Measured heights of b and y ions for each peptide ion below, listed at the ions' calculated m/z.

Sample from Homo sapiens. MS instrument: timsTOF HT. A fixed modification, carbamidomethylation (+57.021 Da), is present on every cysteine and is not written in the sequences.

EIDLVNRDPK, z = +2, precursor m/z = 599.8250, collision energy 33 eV
[243.134, 63] <b2+>, [244.166, 97] <y2+>, [358.161, 87] <b3+>, [471.245, 37] <b4+>, [515.294, 100] <y4+>,
[629.337, 96] <y5+>, [728.405, 48] <y6+>, [840.457, 49] <b7+>, [841.489, 57] <y7+>, [955.484, 69] <b8+>,
[956.516, 30] <y8+>

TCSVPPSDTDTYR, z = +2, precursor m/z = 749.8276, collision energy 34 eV
[262.086, 66] <b2+>, [349.118, 54] <b3+>, [448.186, 100] <b4+>, [545.239, 92] <b5+>, [655.305, 60] <y5+>,
[729.324, 47] <b7+>, [954.416, 65] <y8+>, [1051.469, 59] <y9+>

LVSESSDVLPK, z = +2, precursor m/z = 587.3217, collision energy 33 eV
[213.160, 39] <b2+>, [244.166, 20] <y2+>, [357.250, 55] <y3+>, [429.234, 23] <b4+>, [456.318, 12] <y4+>,
[516.266, 23] <b5+>, [571.345, 19] <y5+>, [603.298, 39] <b6+>, [658.377, 10] <y6+>, [718.325, 23] <b7+>,
[745.409, 75] <y7+>, [817.394, 26] <b8+>, [874.452, 36] <y8+>, [961.484, 100] <y9+>, [1060.552, 22] <y10+>

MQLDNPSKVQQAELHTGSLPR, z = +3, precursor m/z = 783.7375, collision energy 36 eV
[260.106, 20] <b2+>, [272.172, 48] <y2+>, [373.190, 100] <b3+>, [529.309, 36] <y5+>, [540.793, 69] <y10++>,
[602.260, 27] <b5+>, [630.357, 15] <y6+>, [635.316, 32] <b11++>, [668.852, 29] <y12++>, [735.356, 68] <b13++>,
[767.416, 37] <y7+>, [791.898, 37] <b14++>, [874.476, 50] <y16++>, [880.500, 18] <y8+>, [914.440, 51] <b8+>,
[931.498, 39] <y17++>, [989.011, 49] <y18++>, [1039.520, 40] <b19++>, [1045.553, 40] <y19++>, [1080.580, 24] <y10+>,
[1208.638, 36] <y11+>

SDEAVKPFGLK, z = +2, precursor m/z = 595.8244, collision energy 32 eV
[203.066, 100] <b2+>, [332.109, 27] <b3+>, [403.146, 64] <b4+>, [502.214, 54] <b5+>, [561.340, 67] <y5+>,
[689.434, 48] <y6+>, [788.503, 48] <y7+>, [859.540, 23] <y8+>, [874.430, 57] <b8+>, [988.583, 76] <y9+>,
[1044.536, 37] <b10+>, [1103.609, 36] <y10+>

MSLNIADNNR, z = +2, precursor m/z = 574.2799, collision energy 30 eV
[446.207, 74] <b4+>, [518.232, 41] <y4+>, [589.269, 100] <y5+>, [702.353, 69] <y6+>, [816.396, 81] <y7+>,
[1016.512, 40] <y9+>

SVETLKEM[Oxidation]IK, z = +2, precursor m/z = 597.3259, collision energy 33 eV
[260.197, 20] <y2+>, [316.150, 93] <b3+>, [417.198, 28] <b4+>, [530.282, 56] <b5+>, [536.275, 26] <y4+>,
[664.370, 45] <y5+>, [777.454, 32] <y6+>, [878.502, 17] <y7+>, [934.455, 35] <b8+>, [1007.544, 100] <y8+>,
[1106.613, 37] <y9+>

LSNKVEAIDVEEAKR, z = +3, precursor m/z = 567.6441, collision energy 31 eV
[303.214, 68] <y2+>, [485.764, 48] <b9++>, [503.294, 31] <y4+>, [542.330, 52] <b5+>, [580.301, 67] <y10++>,
[629.836, 38] <y11++>, [632.336, 100] <y5+>, [731.405, 30] <y6+>, [742.409, 30] <b7+>, [794.420, 20] <y14++>,
[846.432, 26] <y7+>, [959.516, 18] <y8+>, [970.520, 19] <b9+>, [1030.553, 44] <y9+>

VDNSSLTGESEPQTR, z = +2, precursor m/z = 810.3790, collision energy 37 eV
[276.167, 99] <y2+>, [329.146, 54] <b3+>, [503.210, 97] <b5+>, [616.294, 100] <b6+>, [717.353, 92] <y6+>,
[990.437, 67] <b10+>, [1004.464, 45] <y9+>, [1117.548, 41] <y10+>

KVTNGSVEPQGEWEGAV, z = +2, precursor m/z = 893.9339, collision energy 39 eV
[561.267, 100] <y5+>, [815.426, 81] <b8+>, [972.442, 22] <y9+>, [1040.537, 60] <b10+>, [1101.485, 52] <y10+>,
[1412.680, 33] <b13+>

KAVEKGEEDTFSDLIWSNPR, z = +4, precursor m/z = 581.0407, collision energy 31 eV
[473.247, 61] <y4+>, [544.280, 78] <y9++>, [556.345, 48] <b5+>, [617.801, 100] <b11++>, [659.326, 65] <y5+>,
[661.317, 41] <b12++>, [718.831, 65] <b13++>, [772.410, 65] <y6+>, [1087.527, 28] <b10+>, [1436.654, 82] <b13+>

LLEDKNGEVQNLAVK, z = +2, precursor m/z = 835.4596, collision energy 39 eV
[356.218, 100] <b3+>, [672.404, 39] <y6+>, [713.383, 71] <b6+>, [900.515, 46] <y8+>, [957.536, 37] <y9+>,
[998.515, 45] <b9+>

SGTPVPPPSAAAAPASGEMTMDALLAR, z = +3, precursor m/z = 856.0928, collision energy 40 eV
[343.161, 35] <b4+>, [395.218, 100] <y7++>, [442.230, 43] <b5+>, [539.282, 57] <b6+>, [543.361, 49] <y5+>,
[658.388, 35] <y6+>, [731.855, 59] <y14++>, [789.429, 32] <y7+>, [820.420, 23] <b9+>, [890.476, 31] <y8+>,
[1014.498, 55] <y21++>, [1021.517, 49] <y9+>, [1033.531, 31] <b12+>, [1063.024, 60] <y22++>, [1104.568, 24] <b13+>,
[1207.581, 20] <y11+>, [1294.613, 19] <y12+>, [1462.703, 52] <y14+>